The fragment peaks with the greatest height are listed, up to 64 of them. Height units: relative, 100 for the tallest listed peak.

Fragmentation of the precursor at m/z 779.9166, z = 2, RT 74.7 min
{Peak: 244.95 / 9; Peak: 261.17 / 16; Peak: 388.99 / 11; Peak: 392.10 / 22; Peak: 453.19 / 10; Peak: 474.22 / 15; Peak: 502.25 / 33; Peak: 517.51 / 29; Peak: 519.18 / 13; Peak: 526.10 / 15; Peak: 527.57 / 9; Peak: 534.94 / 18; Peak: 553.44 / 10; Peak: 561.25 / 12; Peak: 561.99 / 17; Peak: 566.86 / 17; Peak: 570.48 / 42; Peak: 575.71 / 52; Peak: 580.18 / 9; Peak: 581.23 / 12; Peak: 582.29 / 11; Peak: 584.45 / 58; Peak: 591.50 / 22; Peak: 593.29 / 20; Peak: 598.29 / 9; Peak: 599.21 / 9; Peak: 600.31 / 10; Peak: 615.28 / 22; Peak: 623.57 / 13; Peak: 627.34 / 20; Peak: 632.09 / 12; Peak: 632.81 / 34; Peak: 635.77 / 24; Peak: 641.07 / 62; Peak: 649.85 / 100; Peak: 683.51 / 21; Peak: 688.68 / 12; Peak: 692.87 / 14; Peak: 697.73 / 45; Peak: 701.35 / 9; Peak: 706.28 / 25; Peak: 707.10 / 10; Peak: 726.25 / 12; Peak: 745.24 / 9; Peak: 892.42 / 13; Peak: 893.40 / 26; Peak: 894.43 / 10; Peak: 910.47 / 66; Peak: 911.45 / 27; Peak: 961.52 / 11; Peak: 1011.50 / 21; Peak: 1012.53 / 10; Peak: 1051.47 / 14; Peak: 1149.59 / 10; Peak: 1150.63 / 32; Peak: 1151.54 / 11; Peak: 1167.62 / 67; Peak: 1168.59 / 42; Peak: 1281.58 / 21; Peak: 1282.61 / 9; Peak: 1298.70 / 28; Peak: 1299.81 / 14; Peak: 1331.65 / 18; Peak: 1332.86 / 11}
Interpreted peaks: y(2) +IE at 261.17; y(3) +M at 392.10; y(9) at 961.52; y(13) at 1331.65; b(6) at 598.29; b(7) +K at 726.25; b(9) +AI at 910.47; b(10) +T at 1011.50; b(11)++ +G at 534.94; b(12) +V at 1167.62; b(12)++ at 584.45; b(13) +M at 1298.70; b(13)++ at 649.85; b(5)-NH3 at 453.19; b(6)-H2O at 580.18; b(6)-NH3 at 581.23; b(9)-H2O at 892.42; b(9)-NH3 at 893.40; b(11)-NH3 at 1051.47; b(12)-H2O at 1149.59; b(12)-NH3 at 1150.63; b(13)-NH3 at 1281.58; b(9)-NH3 13C at 894.43; b(9) 13C at 911.45; b(10) 13C at 1012.53; b(12)-NH3 13C at 1151.54; b(12) 13C at 1168.59; b(13)-NH3 13C at 1282.61; b(13) 13C at 1299.81
Proposed sequence: QVANGQKAITGVMIE
Reliability: 99%
Modified residues: none | Calculated monoisotopic mass: 1557.8185 Da | Mass error: +0.1 ppm | Bonds covered: 8 of 14 | Protein: Putative phospho-2-dehydro-3-deoxyheptonate aldolase (SPAC24H6.10c, Q09755) | Protein positions: 303-317 | Protein's organism: Schizosaccharomyces pombe | Residues the ladder does not order: Q1-V2, A3-Q6, A8-I9, I14-E15

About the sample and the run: Organism of origin: Schizosaccharomyces pombe OY26. Experimental condition: strain: oy26; material: whole cell lysate; extract: in-gel digest with GluC. The protease here was Glu-C. The instrument was LTQ Orbitrap Elite, and the fragmentation method was CID. Fragment m/z values are accurate only to about 0.5.